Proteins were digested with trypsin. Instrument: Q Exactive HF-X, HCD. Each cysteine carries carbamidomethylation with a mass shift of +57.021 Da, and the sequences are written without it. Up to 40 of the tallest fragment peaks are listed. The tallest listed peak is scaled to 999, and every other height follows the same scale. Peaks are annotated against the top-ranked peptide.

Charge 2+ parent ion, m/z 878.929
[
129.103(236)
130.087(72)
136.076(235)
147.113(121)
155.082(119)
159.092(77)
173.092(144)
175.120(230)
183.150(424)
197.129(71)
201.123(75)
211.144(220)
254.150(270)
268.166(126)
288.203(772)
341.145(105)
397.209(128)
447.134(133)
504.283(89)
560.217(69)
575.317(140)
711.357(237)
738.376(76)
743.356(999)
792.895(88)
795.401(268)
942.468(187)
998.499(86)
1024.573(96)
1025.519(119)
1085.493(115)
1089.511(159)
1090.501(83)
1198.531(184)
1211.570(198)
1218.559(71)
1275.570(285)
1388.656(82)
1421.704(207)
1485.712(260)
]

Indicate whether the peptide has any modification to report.
Modified: yes (oxidation on M8).

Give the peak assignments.
175.120 [y1+ +R] | 288.203 [y2+ +L] | 504.283 [y4+ +TD] | 575.317 [y5+ +A] | 738.376 [y6+ +Y] | 795.401 [y7+ +G] | 942.468 [y8+ +F] | 1089.511 [y9+ +M[+15.9949]] | 1218.559 [y10+ +E] | 1275.570 [y11+ +G] | 1388.656 [y12+ +L] | 1485.712 [y13+ +P] | 743.356 [y13++] | 792.895 [y14++ +V] | 173.092 [b2+ +AT] | 1211.570 [y11-CH4SO+] | 1421.704 [y13-CH4SO+] | 711.357 [y13-CH4SO++] | 155.082 [b2-H2O+] | 254.150 [b3-H2O+] | 183.150 [internal PL-CO] | 197.129 [internal VP] | 201.123 [internal TV] | 211.144 [internal PL] | 268.166 [internal PLG] | 397.209 [internal PLGE] | 136.076 [imm. Y]

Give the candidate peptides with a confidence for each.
{"ATVPLGEM[+15.9949]FGYATDLR": "very high, 99%"}

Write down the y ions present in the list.
y1, y2, y4, y5, y6, y7, y8, y9, y10, y11, y12, y13 and y14.

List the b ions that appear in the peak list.
b2.